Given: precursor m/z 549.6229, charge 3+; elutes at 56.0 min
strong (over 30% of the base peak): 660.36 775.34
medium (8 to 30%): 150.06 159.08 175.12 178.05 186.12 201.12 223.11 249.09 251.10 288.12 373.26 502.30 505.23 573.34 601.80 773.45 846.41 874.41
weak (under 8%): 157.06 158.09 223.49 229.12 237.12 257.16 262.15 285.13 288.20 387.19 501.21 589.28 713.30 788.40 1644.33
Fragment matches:
175.12 → y1+ +R
373.26 → y3+ +VV
502.30 → y4+ +E
573.34 → y5+ +A
660.36 → y6+ +S
773.45 → y7+ +I
589.28 → b5+
775.34 → b7+ +GE
874.41 → b8+ +V
158.09 → y1-NH3+
257.16 → y2-NH3+
501.21 → b4-NH3+
846.41 → a8+
159.08 → internal SA
201.12 → internal IS
229.12 → internal EV
288.12 → internal SAE
387.19 → internal SAEV
First choice: (cam)-SNMKAGEVISAEVVR - toss-up; else SNMK(cam)AGEVISAEVVR - long shot
Too few site-determining ions to place the modification firmly.
Measured neutral mass: 1645.847 Da

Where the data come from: This sample is of Cupriavidus metallidurans CH34 origin. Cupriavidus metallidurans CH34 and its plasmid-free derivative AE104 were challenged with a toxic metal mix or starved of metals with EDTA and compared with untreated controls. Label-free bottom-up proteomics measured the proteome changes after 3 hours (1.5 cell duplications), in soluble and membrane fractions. Sample conditions: medium: Tris-buffered mineral salt medium with sodium gluconate. The digestion used trypsin. The measurements used Orbitrap Exploris 480 as the mass spectrometer and HCD for fragmentation.